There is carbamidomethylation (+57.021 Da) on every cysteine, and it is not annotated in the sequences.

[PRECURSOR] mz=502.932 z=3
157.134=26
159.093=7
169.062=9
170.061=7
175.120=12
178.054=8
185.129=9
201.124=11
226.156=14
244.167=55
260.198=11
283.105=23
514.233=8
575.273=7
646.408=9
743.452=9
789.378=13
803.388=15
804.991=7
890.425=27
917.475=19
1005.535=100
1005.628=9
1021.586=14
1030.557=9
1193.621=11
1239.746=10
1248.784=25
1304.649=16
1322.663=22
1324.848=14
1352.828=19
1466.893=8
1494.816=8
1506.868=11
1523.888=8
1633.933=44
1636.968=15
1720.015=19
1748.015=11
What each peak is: 157.134 -> a(2); 1322.663 -> y(10); 917.475 -> y(7); 1304.649 -> y(10)-H2O; 789.378 -> y(6); 175.120 -> y(1); 1193.621 -> y(9); 1030.557 -> y(8); 185.129 -> b(2)
ID: ALEYLKQEVEER (0.99)
Elemental formula: C66H107N17O23
Monoisotopic mass: 1505.7726 Da
Explained intensity: 20%
Backbone bonds with an ion: 6 of 11
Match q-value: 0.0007
Measured neutral mass: 1505.774 Da
Residues whose order the peaks leave open: A1-L2, Q7-E11

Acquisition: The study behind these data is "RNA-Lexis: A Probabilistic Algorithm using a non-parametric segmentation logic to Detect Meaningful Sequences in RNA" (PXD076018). Sample source (organism): Homo sapiens. The proteins underwent trypsin digestion. Tandem mass spectra were obtained on Orbitrap Exploris 480. Peaks come from MaxQuant's processed lists, in which most multiply charged fragments are given as 1+.